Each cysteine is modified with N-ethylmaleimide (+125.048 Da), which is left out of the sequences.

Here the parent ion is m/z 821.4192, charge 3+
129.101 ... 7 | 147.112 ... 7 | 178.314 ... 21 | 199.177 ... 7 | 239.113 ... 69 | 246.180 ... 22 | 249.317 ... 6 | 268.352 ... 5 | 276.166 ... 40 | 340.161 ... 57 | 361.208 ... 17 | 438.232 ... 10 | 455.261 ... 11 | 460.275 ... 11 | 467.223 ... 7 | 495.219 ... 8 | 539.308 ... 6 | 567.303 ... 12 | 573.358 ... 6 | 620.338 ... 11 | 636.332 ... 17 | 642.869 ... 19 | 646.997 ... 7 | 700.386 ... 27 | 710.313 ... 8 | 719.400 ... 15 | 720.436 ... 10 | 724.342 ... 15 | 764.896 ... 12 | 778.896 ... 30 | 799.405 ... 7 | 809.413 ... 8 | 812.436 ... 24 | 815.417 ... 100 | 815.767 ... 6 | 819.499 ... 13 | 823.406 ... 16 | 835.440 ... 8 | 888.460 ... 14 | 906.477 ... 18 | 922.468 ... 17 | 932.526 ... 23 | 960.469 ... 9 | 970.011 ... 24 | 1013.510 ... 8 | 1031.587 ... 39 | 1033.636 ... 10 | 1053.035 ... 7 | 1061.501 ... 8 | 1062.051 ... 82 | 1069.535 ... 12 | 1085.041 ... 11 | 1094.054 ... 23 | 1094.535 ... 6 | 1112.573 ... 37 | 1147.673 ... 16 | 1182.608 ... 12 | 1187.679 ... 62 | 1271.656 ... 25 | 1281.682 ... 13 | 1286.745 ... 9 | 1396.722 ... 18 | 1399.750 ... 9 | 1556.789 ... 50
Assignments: y(2)+ +TR (276.17), y(5)+ +FWD (724.34), y(6)+ +V (823.41), y(7)+ +H (960.47), y(8)+ +T (1061.50), y(10)+ +PL (1271.66), y(10)++ (636.33), y(13)+ +PST (1556.79), y(13)++ (778.90), y(14)++ +L (835.44), y(17)++ +PTA (970.01), y(18)++ +S (1013.51), y(19)++ +P (1062.05), y(20)++ +T (1112.57), b(2)+ +TH (239.11), b(3)+ +T (340.16), b(9)+ (906.48), b(20)++ (1094.05), y(19)-H2O++ (1053.04), b(9)-H2O+ (888.46), b(20)-H2O++ (1085.04), precursor-H2O+++ (815.42)
Match: THTPSPTALPSTPLTHVFWDTR [0.99]
Mods: none; Chemical formula: C112H168N30O33; Calculated mass: 2461.2390 Da; Backbone bonds with an ion: 12 of 21; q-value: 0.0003; Observed mass: 2461.236 Da

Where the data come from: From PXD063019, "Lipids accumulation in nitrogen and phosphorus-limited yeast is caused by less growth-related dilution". Species in the dataset: Yarrowia lipolytica and Rhodotorula toruloides. Experimental condition: strain: IFO0880; material: cells; method: label-free data-dependent acquisition, Orbitrap Fusion Lumos. Peptides were generated by digestion with trypsin. MS/MS fragmentation: HCD.